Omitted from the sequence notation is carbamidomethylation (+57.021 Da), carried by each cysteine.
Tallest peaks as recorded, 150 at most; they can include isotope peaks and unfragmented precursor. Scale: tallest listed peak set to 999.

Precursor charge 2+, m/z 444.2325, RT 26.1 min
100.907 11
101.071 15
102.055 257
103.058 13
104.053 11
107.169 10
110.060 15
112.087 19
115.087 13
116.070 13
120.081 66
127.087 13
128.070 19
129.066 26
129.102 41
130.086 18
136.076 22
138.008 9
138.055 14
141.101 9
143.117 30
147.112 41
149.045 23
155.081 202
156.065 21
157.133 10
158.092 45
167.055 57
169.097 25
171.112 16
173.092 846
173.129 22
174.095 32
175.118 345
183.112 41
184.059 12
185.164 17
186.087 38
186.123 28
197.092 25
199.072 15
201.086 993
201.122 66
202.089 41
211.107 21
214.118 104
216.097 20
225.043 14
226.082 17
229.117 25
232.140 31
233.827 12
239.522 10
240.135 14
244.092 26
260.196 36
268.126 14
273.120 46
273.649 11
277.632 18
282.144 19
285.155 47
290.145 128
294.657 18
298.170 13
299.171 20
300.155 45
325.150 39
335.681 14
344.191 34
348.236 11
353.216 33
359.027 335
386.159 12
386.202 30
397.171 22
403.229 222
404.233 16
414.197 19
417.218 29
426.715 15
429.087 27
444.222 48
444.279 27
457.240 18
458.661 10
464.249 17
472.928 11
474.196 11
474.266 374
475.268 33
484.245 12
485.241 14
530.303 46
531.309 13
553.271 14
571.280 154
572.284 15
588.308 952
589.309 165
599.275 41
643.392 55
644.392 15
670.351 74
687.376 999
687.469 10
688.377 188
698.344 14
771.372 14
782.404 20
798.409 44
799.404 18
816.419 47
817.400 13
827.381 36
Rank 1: AEVNALDR (prob. 0.99)
Formula: C36H62N12O14; Monoisotopic mass: 886.4508 Da; Precursor error: -0.4 ppm; Intensity explained: 76%; Cleavages seen: 7 of 7; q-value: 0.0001; Protein's organism: Marchantia polymorpha; Order not fixed by the main ion series: none
Peak identities: 102.06 (immonium E) | 103.06 (immonium E isotope) | 112.09 (immonium R-NH3) | 158.09 (y1-NH3+) | 173.09 (a2+) | 174.10 (a2+ isotope) | 175.12 (y1+) | 186.09 (internal-NA) | 186.12 (internal-VN-CO) | 201.09 (b2+) | 201.12 (internal-EV-CO) | 202.09 (b2+ isotope) | 211.11 (internal-EV-H2O) | 214.12 (internal-VN) | 229.12 (internal-EV) | 273.12 (y2-NH3+) | 282.14 (b3-H2O+) | 285.16 (internal-VNA) | 290.15 (y2+) | 294.66 (y5++) | 299.17 (internal-NAL) | 300.16 (b3+) | 335.68 (y6-NH3++) | 344.19 (y6++) | 386.20 (y3-NH3+) | 397.17 (b4-NH3+) | 403.23 (y3+) | 404.23 (y3+ isotope) | 414.20 (b4+) | 457.24 (y4-NH3+) | 474.27 (y4+) | 475.27 (y4+ isotope) | 571.28 (y5-NH3+) | 572.28 (y5-NH3+ isotope) | 588.31 (y5+) | 589.31 (y5+ isotope) | 670.35 (y6-NH3+) | 687.38 (y6+) | 688.38 (y6+ isotope) | 798.41 (y7-H2O+) | 816.42 (y7+)

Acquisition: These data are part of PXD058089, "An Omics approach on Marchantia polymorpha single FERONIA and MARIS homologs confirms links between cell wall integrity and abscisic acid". Source species: Marchantia polymorpha. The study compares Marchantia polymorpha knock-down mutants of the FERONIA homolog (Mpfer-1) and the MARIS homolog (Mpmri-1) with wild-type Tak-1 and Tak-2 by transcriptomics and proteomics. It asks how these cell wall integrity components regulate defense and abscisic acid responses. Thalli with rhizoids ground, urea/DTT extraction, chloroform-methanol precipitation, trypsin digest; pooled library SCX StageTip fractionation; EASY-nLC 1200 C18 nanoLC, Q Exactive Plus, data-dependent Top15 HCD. Recorded for this sample: run type: fraction series; material: thallus with rhizoids; pooled conditions: Tak-1, Tak-2, Mpfer-1, Mpmri-1; extract: strong cation exchange fractionation; fraction: SCX fraction 5. Digestion enzyme: trypsin. Measured on Q Exactive Plus (HCD).